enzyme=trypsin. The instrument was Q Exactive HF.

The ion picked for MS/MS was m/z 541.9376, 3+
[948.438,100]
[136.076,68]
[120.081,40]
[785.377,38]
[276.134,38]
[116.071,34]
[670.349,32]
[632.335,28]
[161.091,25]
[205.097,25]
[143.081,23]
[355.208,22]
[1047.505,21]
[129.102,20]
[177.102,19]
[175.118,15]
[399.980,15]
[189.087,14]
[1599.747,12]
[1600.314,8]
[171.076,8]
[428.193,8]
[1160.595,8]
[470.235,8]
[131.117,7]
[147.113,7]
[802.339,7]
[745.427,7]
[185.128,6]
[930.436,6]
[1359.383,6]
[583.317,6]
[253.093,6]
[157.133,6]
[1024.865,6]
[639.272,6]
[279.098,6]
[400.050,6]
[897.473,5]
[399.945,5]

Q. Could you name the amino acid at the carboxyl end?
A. The residue is lysine (K).

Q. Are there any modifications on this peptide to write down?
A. No, nothing to report.

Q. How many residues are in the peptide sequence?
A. Residues: 15.

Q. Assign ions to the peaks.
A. y1 +K 147.11, y3 +HA 355.21, y4 +D 470.24, y5 +L 583.32, y6 +S 670.35, y7 +D 785.38, y8 +Y 948.44, y9 +V 1047.51, y10 +L 1160.60, b2 +ST 189.09, y1-18 129.10, y8-18 930.44, b2-18 171.08, a2 161.09, int. AL-28 157.13, int. GF-28 177.10, int. AL 185.13, int. GF 205.10, int. DH 253.09, int. GFA 276.13, int. YD 279.10, imm. F 120.08, imm. Y 136.08

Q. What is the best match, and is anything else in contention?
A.
* STGFALVYDSLDHAK, 99%

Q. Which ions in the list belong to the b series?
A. b2.

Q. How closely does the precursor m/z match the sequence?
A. The m/z should be 541.9386 in theory, so the error is -1.9 ppm.